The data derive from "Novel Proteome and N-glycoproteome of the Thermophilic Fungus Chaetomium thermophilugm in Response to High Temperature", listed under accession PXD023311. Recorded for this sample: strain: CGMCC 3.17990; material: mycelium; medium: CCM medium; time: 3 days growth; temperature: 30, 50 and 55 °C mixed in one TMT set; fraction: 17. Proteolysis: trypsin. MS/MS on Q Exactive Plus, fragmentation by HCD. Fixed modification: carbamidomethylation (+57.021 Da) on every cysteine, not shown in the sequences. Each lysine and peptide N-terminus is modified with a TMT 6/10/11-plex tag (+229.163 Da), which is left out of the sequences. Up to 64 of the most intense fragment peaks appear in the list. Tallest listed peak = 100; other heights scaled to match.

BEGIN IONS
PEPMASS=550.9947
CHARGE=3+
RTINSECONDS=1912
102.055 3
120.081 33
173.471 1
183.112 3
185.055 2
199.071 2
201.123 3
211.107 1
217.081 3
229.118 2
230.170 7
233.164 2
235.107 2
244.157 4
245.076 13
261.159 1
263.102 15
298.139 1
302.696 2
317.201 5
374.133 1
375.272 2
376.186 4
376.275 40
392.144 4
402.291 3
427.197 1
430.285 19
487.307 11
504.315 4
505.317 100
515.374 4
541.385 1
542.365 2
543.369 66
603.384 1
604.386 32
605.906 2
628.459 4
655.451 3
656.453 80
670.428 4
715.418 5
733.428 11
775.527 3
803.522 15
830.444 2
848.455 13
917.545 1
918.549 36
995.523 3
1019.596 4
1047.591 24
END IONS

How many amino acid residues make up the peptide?
A total of 10 residues.

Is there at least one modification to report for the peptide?
No modifications to list.

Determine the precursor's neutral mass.
1649.962 Da, i.e. (m/z − 1.00728) × 3.

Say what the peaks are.
- 102.055: immonium E
- 120.081: immonium F
- 201.123: int EV-CO
- 211.107: int EV-H2O
- 217.081: int DE-CO
- 229.118: int EV
- 230.170: intact tag
- 233.164: int LF-CO
- 235.107: int FD-CO
- 244.157: y2-H2O²⁺
- 245.076: int DE
- 261.159: int LF
- 263.102: int FD
- 302.696: y3²⁺
- 317.201: b1
- 374.133: int FDE-H2O
- 376.186: int LFD
- 376.275: y1
- 392.144: int FDE
- 402.291: a2
- 430.285: b2
- 487.307: y2-H2O
- 505.317: y2
- 515.374: a3
- 543.369: b3
- 604.386: y3
- 628.459: a4
- 656.453: b4
- 715.418: y4-H2O
- 733.428: y4
- 775.527: a5
- 803.522: b5
- 830.444: y5-H2O
- 848.455: y5
- 918.549: b6
- 995.523: y6
- 1019.596: a7
- 1047.591: b7

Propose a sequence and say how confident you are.
  SILLFDEVEK, 99%

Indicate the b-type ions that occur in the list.
b1, b2, b3, b4, b5, b6 and b7.

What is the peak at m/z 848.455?
m/z 848.455 is labelled y5, which refers to the last 5 residues (DEVEK), charge 1+.

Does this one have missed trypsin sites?
The peptide contains none.